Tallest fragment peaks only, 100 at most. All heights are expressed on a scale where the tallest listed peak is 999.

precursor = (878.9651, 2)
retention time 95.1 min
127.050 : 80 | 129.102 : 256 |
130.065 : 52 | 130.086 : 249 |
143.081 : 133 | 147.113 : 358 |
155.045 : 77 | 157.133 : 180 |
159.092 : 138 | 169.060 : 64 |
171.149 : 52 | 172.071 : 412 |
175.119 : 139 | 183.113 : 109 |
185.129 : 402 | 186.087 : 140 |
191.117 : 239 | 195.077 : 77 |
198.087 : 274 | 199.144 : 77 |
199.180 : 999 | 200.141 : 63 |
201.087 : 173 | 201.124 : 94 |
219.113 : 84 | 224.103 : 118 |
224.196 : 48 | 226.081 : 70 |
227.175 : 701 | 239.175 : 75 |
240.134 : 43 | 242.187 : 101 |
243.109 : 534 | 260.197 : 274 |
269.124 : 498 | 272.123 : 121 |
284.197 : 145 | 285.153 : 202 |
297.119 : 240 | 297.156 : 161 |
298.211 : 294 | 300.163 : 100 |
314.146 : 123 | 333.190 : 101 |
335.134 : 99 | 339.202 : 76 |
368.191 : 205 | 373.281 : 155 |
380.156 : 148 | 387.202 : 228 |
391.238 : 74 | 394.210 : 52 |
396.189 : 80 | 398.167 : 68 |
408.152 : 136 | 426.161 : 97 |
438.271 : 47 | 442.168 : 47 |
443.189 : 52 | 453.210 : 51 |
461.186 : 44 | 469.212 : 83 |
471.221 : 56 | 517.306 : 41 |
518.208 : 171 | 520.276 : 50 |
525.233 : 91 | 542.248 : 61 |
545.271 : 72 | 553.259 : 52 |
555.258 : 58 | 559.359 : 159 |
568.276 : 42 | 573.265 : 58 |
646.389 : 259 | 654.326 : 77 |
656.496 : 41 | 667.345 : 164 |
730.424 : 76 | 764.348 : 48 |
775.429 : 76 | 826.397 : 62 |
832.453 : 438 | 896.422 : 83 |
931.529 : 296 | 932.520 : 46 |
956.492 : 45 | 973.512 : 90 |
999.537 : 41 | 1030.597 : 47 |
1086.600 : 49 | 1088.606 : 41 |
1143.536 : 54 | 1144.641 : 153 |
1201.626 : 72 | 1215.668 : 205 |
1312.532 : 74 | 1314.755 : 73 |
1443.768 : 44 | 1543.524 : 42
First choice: GNAAEVANVVGESWLIK
Conf.: confident
Modifications: none | Error: +0.1 ppm | Backbone bonds with an ion: 15 of 16 | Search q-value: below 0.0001 | Source protein: Hydroxyethylthiazole kinase (thiM, A0A0B6AVB7) | Residues: 122-138 | Order not fixed by the main ion series: G1-N2
Fragment matches:
129.102  y1-H2O
130.086  y1-NH3
147.113  y1
155.045  b2-NH3
159.092  immonium W
172.071  b2
226.081  b3-NH3
242.187  y2-H2O
243.109  b3
260.197  y2
272.123  AAE internal
285.153  VAN internal
297.119  b4-NH3
314.146  b4
373.281  y3
387.202  SWL internal
426.161  b5-NH3
443.189  b5
525.233  b6-NH3
542.248  b6
559.359  y4
646.389  y5
775.429  y6
826.397  b9
832.453  y7
931.529  y8
1030.597  y9
1144.641  y10
1215.668  y11
1314.755  y12
1443.768  y13
Looks chimeric with: IIAFGDEDNDFEMIK (2+), giving b2 227.175, b3 298.211, y3 391.238, y4 520.276, y5 667.345, y7 896.422, y11 1312.532

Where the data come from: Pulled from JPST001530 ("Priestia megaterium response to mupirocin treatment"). organism=Priestia megaterium NBRC 15308 = ATCC 14581. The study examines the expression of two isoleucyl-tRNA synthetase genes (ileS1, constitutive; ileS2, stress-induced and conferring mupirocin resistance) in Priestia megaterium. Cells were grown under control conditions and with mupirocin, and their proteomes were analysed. Recorded for this sample: strain: NBRC 15308 (ATCC 14581). Proteins were digested with trypsin. Instrument | Q Exactive.